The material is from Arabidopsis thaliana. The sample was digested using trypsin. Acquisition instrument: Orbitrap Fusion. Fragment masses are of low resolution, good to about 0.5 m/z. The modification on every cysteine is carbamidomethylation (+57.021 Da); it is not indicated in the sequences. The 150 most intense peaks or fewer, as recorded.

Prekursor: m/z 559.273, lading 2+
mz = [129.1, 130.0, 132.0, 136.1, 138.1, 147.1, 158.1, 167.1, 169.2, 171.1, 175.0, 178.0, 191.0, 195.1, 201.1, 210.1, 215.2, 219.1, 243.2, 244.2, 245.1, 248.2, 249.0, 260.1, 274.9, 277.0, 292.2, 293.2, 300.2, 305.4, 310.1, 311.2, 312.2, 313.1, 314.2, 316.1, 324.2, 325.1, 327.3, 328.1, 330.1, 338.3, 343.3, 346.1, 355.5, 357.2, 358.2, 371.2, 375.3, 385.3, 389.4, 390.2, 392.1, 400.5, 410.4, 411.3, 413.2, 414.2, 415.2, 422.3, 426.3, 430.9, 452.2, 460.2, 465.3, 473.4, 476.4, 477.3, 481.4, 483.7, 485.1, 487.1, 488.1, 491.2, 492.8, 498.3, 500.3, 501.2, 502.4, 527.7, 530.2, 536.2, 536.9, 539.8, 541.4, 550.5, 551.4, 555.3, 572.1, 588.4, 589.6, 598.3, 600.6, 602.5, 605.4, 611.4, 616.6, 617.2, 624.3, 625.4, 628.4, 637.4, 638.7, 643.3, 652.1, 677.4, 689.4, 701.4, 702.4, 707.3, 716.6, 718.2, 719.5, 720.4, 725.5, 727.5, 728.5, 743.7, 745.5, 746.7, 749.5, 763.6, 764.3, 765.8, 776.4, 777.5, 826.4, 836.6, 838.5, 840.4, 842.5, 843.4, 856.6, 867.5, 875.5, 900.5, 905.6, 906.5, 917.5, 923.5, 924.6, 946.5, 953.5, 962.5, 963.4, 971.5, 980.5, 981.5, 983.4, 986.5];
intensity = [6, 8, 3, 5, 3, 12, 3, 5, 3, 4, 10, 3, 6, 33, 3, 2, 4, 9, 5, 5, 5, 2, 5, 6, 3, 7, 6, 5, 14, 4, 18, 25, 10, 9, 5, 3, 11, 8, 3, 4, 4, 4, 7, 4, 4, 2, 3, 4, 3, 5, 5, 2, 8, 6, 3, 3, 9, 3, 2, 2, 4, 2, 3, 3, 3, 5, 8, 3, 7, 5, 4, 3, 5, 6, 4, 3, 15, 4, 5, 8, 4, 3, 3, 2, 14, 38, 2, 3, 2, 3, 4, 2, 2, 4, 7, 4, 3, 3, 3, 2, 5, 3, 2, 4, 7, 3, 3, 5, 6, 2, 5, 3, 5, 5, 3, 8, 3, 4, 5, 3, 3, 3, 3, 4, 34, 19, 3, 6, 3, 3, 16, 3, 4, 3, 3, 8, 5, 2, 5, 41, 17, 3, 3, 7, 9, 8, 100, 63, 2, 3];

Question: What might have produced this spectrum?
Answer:
* HGFGNETLSR [0.99]

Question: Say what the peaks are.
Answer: 375.3 y3+, 476.4 y4+, 776.4 y7+, 923.5 y8+, 980.5 y9+, 195.1 b2+, 962.5 y9-H2O+, 963.4 y9-NH3+, 324.2 b3-H2O+, 167.1 a2+, 371.2 a4+, 550.5 parent-H2O++, 477.3 y4+ isotope, 777.5 y7+ isotope, 924.6 y8+ isotope, 981.5 y9+ isotope

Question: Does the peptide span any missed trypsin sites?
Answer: It has none.

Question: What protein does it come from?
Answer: tRNA uridine 5-carboxymethylaminomethyl modification enzyme C-terminal subdomain domain-containing protein (AXX17_At2g08580, A0A178VS88), residues 993 to 1002 (not unique: other genes encoding it, 4).

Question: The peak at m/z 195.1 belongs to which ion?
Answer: Peak m/z 195.1 -> b2+: the first 2 residues (HG), charge 1+.

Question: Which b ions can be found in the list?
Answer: b2.